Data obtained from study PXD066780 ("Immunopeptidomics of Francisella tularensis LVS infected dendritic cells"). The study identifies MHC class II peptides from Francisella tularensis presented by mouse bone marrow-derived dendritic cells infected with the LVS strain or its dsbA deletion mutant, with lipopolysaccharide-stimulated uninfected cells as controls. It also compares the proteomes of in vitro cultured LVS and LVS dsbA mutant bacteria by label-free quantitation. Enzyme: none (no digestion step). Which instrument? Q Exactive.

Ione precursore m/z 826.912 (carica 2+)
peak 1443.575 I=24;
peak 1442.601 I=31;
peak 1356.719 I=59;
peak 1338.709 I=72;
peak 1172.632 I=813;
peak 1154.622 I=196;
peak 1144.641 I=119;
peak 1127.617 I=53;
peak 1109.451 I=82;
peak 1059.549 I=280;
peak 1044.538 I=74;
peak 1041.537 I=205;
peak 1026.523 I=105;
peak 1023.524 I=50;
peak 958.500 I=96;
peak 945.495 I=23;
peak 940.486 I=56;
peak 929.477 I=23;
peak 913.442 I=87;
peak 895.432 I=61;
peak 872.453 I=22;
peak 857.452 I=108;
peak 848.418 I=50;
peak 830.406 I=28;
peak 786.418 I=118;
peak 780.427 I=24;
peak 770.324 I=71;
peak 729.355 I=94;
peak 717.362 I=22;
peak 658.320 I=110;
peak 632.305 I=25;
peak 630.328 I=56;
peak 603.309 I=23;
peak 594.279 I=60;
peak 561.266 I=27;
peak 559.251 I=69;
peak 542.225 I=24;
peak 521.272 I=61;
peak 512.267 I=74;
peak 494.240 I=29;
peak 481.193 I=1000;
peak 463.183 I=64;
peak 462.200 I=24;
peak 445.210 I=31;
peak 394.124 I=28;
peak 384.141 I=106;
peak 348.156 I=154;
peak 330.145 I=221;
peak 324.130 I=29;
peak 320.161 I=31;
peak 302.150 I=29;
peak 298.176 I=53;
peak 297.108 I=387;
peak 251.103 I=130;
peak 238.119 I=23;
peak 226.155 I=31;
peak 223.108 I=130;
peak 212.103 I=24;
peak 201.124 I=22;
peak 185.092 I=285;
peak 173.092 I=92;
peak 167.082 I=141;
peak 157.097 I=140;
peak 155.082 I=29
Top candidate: KPPSYNVATTLPSYD, probability 99%
Monoisotopic mass: 1651.8094 Da; Share of listed intensity explained: 81%; Cleavages seen: 8 of 14; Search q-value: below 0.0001; Protein: NEDD4 family-interacting protein 1 (Ndfip1, Q8R0W6); Residues: 63-77; Precursor neutral mass: 1651.809 Da; Order not fixed by the main ion series: K1-P2, P3-V7, Y14-D15
Peak annotations:
peak 1443.575 I=24 [unassigned];
peak 1442.601 I=31 [unassigned];
peak 1356.719 I=59 [b13];
peak 1338.709 I=72 [b13-H2O];
peak 1172.632 I=813 [b11];
peak 1154.622 I=196 [b11-H2O];
peak 1144.641 I=119 [a11];
peak 1127.617 I=53 [unassigned];
peak 1109.451 I=82 [unassigned];
peak 1059.549 I=280 [b10];
peak 1044.538 I=74 [unassigned];
peak 1041.537 I=205 [b10-H2O];
peak 1026.523 I=105 [unassigned];
peak 1023.524 I=50 [unassigned];
peak 958.500 I=96 [b9];
peak 945.495 I=23 [unassigned];
peak 940.486 I=56 [b9-H2O];
peak 929.477 I=23 [unassigned];
peak 913.442 I=87 [unassigned];
peak 895.432 I=61 [unassigned];
peak 872.453 I=22 [unassigned];
peak 857.452 I=108 [b8];
peak 848.418 I=50 [unassigned];
peak 830.406 I=28 [unassigned];
peak 786.418 I=118 [b7];
peak 780.427 I=24 [unassigned];
peak 770.324 I=71 [unassigned];
peak 729.355 I=94 [unassigned];
peak 717.362 I=22 [unassigned];
peak 658.320 I=110 [int(PPSYNV)];
peak 632.305 I=25 [int(PSYNVA)];
peak 630.328 I=56 [unassigned];
peak 603.309 I=23 [unassigned];
peak 594.279 I=60 [y5];
peak 561.266 I=27 [int(PSYNV)];
peak 559.251 I=69 [int(PPSYN)];
peak 542.225 I=24 [unassigned];
peak 521.272 I=61 [b10-H2O++];
peak 512.267 I=74 [unassigned];
peak 494.240 I=29 [unassigned];
peak 481.193 I=1000 [y4];
peak 463.183 I=64 [y4-H2O];
peak 462.200 I=24 [int(PSYN)];
peak 445.210 I=31 [int(PPSY)];
peak 394.124 I=28 [unassigned];
peak 384.141 I=106 [y3];
peak 348.156 I=154 [int(PSY)];
peak 330.145 I=221 [int(PSY-H2O)];
peak 324.130 I=29 [unassigned];
peak 320.161 I=31 [unassigned];
peak 302.150 I=29 [unassigned];
peak 298.176 I=53 [int(LPS)];
peak 297.108 I=387 [y2];
peak 251.103 I=130 [int(SY)];
peak 238.119 I=23 [unassigned];
peak 226.155 I=31 [b2];
peak 223.108 I=130 [int(SY-CO)];
peak 212.103 I=24 [unassigned];
peak 201.124 I=22 [unassigned];
peak 185.092 I=285 [int(PS)];
peak 173.092 I=92 [int(AT)];
peak 167.082 I=141 [int(PS-H2O)];
peak 157.097 I=140 [int(PS-CO)];
peak 155.082 I=29 [int(AT-H2O)]